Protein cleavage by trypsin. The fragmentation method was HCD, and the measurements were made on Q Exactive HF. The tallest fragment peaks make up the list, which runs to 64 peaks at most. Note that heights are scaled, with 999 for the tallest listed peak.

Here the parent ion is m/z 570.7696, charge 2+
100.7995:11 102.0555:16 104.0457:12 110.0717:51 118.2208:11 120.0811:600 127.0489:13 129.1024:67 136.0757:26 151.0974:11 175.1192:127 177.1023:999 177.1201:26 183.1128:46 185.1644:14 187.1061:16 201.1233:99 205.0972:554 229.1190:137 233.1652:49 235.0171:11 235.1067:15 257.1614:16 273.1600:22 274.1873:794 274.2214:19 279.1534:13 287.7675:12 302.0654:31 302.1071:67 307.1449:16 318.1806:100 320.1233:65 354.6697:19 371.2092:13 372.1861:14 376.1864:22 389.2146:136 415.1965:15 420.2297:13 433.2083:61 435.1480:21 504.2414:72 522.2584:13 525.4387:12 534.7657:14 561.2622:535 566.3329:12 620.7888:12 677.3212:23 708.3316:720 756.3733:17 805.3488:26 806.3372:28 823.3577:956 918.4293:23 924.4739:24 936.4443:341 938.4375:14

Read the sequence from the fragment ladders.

The neutral mass calculated from the precursor m/z 570.7696 and charge 2+ is 1139.525 Da.

y-ion ladder, read starting at the C-terminus, from H2O plus a proton (19.018):
y1 175.1192: +156.1014 = R
y2 274.1873: +99.0681 = V
y3 389.2146: +115.0273 = D
y4 504.2414: +115.0268 = D
y5 561.2622: +57.0208 = G
y6 708.3316: +147.0694 = F
y7 823.3577: +115.0261 = D
y8 936.4443: +113.0866 = L/I
Whole peptide (MH+) minus the last y ion: 204.09 = a gap that could be F + G

With a proton (1.007) as the starting point, the b ladder from the N-terminus reads:
b2 205.0972: +204.0899 = a gap that could be F + G
b3 318.1806: +113.0834 = L/I
b4 433.2083: +115.0277 = D

Putting the steps together: <gap 204.0899>LDFGDDVR. This is not a full sequence. Leu and Ile weigh the same, so both are written L.

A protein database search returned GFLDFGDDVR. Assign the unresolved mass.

- GF: calculated 204.090, observed 204.0899
The whole peptide comes to 1139.525 Da, against 1139.525 measured.

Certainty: 99%
Labelled peaks:
175.12 y1
274.19 y2
389.21 y3
504.24 y4
561.26 y5
708.33 y6
354.67 y6^2
823.36 y7
936.44 y8
205.10 b2
318.18 b3
433.21 b4
257.16 y2-17
372.19 y3-17
805.35 y7-18
806.34 y7-17
918.43 y8-18
415.20 b4-18
177.10 a2
201.12 LD-28 internal
229.12 LD internal
320.12 DFG internal
376.19 FLD internal
435.15 DFGD internal
120.08 Imm-F